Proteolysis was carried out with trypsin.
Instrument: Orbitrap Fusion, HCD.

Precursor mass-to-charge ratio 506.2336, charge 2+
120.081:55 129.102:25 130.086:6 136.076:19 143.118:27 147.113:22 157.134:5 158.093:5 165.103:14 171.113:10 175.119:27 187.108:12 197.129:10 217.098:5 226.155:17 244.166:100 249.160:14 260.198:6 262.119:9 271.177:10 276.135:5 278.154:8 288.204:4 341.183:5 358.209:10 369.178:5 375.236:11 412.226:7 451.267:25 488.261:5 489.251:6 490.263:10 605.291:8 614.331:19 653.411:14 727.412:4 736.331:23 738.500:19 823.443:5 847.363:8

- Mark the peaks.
  120.081: Imm-F, 158.093: y1-NH3, 175.119: y1, 271.177: y2-NH3, 276.135: b2, 288.204: y2, 358.209: y3-NH3, 375.236: y3, 490.263: y4, 605.291: y5, 736.331: y6, 847.363: y7-NH3

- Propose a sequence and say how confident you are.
  FQMDDSIR
Confidence in the match: 0.99

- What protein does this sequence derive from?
  Probable nicotinate-nucleotide pyrophosphorylase [carboxylating] (nadC, D5RE64), residues 9 to 16.

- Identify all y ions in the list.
  y1, y2, y3, y4, y5 and y6.

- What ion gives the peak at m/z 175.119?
  The peak at m/z 175.119 is the ion y1, which here means the last residue (R), charge 1+.

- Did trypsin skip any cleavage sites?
  Missed cleavages: none.